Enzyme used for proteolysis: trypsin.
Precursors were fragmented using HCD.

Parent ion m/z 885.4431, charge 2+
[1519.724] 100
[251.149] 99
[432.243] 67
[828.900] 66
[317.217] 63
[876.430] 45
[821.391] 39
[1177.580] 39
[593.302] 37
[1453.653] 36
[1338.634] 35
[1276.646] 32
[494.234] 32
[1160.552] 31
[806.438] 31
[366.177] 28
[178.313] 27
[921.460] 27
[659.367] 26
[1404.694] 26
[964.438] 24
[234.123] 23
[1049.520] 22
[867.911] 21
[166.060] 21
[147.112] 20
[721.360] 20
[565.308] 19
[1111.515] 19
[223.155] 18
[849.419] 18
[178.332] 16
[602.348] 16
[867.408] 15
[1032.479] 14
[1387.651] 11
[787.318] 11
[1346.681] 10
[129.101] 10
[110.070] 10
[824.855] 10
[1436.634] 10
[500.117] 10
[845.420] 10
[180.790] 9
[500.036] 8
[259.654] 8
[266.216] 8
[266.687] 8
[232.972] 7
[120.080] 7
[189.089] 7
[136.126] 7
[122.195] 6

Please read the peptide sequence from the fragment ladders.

The precursor, m/z 885.4431 with charge state 2+, has neutral mass 1768.872 Da.

y series, C-terminal residue first, counted from water plus a proton (19.018):
y1 147.112: +128.094 = K
y3 317.217: +170.105 = tentatively A + V, or G + L/I, order unknown
y4 432.243: +115.026 = D
y6 602.348: +170.105 = tentatively A + V, or G + L/I, order unknown
y7 659.367: +57.019 = G
y8 806.438: +147.071 = F
y9 921.460: +115.022 = D
y10 1049.520: +128.060 = Q
y11 1177.580: +128.060 = Q
y12 1276.646: +99.066 = V
y13 1404.694: +128.048 = Q
y14 1519.724: +115.030 = D
Whole peptide (MH+) minus the last y ion: 250.15 = tentatively H + L/I, order unknown

Here is the b series, read from the N-terminus and starting from a proton (1.007):
b2 251.149: +250.142 = tentatively H + L/I, order unknown
b3 366.177: +115.028 = D
b4 494.234: +128.057 = Q
b5 593.302: +99.068 = V
b6 721.360: +128.058 = Q
b7 849.419: +128.059 = Q
b8 964.438: +115.019 = D
b9 1111.515: +147.077 = F
b? 1338.634: +227.119 = tentatively A + R, or L/I + N, or Q + V, order unknown
b? 1453.653: +115.019 = D
Subtracting water and the last b ion from MH+: 298.22 = an unread stretch

These steps get as far as <gap 250.142>DQVQQDFG<gap 170.105>D<gap 170.105>K, leaving the gaps open.

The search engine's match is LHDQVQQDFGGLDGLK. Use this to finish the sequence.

250.142 Da is LH, whose residues add up to 250.143.
170.105 Da is GL, whose residues add up to 170.106.
170.105 Da is GL, whose residues add up to 170.106.
Its calculated mass is 1768.874 Da, and the precursor gives 1768.872.

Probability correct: 99%
Peak assignments: 147.112 y1, 317.217 y3, 432.243 y4, 602.348 y6, 659.367 y7, 806.438 y8, 921.460 y9, 1049.520 y10, 1177.580 y11, 1276.646 y12, 1404.694 y13, 1519.724 y14, 828.900 y15(2+), 251.149 b2, 366.177 b3, 494.234 b4, 593.302 b5, 721.360 b6, 849.419 b7, 964.438 b8, 1111.515 b9, 1338.634 b12, 1453.653 b13, 129.101 y1-18, 1160.552 y11-17, 1436.634 b13-17, 223.155 a2, 565.308 a5, 876.430 p-18(2+), 110.070 imm. H, 120.080 imm. F